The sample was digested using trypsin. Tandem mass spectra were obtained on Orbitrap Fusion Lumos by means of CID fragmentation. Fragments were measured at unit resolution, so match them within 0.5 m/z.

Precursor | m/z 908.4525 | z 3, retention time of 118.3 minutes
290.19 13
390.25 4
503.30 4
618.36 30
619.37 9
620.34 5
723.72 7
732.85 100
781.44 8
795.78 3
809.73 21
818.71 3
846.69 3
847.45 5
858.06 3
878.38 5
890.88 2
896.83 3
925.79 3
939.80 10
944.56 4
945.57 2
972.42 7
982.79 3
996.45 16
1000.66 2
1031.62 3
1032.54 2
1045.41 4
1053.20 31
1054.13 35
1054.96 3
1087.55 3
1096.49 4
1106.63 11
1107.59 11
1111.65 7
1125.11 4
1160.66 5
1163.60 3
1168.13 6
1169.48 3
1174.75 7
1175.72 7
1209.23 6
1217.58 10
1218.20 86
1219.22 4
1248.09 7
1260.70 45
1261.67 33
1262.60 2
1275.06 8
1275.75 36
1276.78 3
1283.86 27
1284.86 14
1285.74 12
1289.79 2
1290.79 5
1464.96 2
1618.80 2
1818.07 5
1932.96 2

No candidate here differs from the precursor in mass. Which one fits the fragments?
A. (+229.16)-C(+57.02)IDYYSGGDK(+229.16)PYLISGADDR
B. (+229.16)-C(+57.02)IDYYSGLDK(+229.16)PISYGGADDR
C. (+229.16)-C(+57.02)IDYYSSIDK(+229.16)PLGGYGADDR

Candidate A: (+229.16)-C(+57.02)IDYYSGGDK(+229.16)PYLISGADDR. In terms of matched b and y ions, the counts are 23 for A, 15 for B and 14 for C.

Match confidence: firm
Fragment ions: y2 at 290.19, y10 at 1106.63, y11^2 at 732.85, y13^2 at 818.71, b1 at 390.25, b2 at 503.30, b3 at 618.36, b4 at 781.44, b5 at 944.56, b6 at 1031.62, b9 at 1260.70, b11^2 at 858.06, b12^2 at 939.80, b13^2 at 996.45, b18^2 at 1217.58, b19^2 at 1275.06, b10^2 or y13-H2O^2 at 809.73, b3 isotope at 619.37, b5 isotope at 945.57, b6 isotope at 1032.54, b9 isotope at 1261.67